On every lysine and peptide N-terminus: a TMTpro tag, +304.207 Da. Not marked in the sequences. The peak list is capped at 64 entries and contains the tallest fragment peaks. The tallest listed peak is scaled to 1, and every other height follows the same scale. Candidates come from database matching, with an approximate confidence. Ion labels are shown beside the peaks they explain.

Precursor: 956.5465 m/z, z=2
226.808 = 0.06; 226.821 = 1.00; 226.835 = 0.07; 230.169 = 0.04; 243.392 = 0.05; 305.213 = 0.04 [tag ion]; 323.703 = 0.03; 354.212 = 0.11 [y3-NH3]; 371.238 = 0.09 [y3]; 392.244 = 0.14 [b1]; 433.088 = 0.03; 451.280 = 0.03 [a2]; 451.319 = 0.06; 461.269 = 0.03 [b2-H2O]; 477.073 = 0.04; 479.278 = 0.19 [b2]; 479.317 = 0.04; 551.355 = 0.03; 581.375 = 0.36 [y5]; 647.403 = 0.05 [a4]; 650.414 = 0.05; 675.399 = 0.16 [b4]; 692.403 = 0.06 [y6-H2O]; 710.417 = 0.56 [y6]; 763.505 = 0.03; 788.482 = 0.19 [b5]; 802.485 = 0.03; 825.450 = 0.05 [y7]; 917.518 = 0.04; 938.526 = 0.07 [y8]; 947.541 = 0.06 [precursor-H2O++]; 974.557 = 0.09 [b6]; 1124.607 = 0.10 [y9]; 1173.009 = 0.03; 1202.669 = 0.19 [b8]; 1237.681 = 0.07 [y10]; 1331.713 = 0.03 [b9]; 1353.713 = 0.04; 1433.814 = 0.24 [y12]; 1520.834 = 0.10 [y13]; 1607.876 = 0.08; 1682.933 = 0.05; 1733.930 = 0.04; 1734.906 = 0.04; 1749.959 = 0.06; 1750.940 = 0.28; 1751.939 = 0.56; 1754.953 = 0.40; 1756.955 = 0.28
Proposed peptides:
- SSPVIWIDEPLPVR [confident, 99%]
Precursor mass error: -0.3 ppm
Share of listed intensity explained: 47%
Backbone bonds with an ion: 9 of 13
Protein's organism: Bdellovibrio bacteriovorus

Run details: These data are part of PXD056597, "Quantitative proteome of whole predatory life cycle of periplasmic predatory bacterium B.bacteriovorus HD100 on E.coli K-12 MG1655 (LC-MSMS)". The material is from Bdellovibrio bacteriovorus HD100. Experimental condition: strain: HD100 and K-12 MG1655; material: cell pellet; genotype: wild type; medium: Ca/HEPES buffer. Proteolysis was carried out with trypsin. Spectra from Orbitrap Fusion Lumos.